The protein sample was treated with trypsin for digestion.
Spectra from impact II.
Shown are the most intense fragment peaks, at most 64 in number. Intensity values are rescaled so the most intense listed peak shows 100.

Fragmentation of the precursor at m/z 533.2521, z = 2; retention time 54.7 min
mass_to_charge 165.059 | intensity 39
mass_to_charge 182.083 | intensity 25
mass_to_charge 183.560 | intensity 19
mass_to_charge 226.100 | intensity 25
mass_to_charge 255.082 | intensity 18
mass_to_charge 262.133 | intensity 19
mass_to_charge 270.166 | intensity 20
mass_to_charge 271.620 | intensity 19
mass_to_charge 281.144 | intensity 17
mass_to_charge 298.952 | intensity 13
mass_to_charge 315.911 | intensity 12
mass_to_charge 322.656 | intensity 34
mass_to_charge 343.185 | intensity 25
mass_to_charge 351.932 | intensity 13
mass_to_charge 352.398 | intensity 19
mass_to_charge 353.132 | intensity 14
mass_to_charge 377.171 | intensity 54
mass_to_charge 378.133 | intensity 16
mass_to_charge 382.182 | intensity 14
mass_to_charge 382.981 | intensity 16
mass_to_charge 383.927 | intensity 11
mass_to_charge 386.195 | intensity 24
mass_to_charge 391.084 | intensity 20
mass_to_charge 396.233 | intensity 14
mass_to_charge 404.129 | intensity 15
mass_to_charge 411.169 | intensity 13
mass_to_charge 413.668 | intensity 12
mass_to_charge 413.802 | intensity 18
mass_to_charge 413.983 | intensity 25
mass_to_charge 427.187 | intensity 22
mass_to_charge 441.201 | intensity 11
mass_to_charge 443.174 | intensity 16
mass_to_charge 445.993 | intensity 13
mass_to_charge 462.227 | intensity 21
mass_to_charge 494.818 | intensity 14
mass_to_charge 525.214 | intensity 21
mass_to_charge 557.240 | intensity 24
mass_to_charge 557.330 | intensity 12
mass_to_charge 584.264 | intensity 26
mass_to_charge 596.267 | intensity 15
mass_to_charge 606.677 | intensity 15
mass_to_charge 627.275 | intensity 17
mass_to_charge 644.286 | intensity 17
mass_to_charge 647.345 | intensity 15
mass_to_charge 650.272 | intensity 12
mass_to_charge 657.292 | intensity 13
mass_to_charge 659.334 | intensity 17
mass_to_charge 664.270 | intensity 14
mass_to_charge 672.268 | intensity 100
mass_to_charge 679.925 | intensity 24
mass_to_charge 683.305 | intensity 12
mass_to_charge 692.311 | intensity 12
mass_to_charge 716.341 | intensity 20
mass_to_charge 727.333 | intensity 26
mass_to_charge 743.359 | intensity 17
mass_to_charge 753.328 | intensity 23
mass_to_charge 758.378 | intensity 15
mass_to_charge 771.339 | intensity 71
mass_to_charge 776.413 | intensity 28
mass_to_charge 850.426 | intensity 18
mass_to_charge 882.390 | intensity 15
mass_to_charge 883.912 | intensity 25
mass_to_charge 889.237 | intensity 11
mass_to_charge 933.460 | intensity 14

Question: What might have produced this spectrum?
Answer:
1. NTGDHFVLY (95%)

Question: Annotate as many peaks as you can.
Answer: 182.083: y1, 850.426: y7, 525.214: b5, 672.268: b6, 771.339: b7, 933.460: y8-18, 753.328: b7-18, 377.171: b7-18(2+), 644.286: a6, 411.169: TGDH internal

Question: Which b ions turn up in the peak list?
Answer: b5, b6 and b7.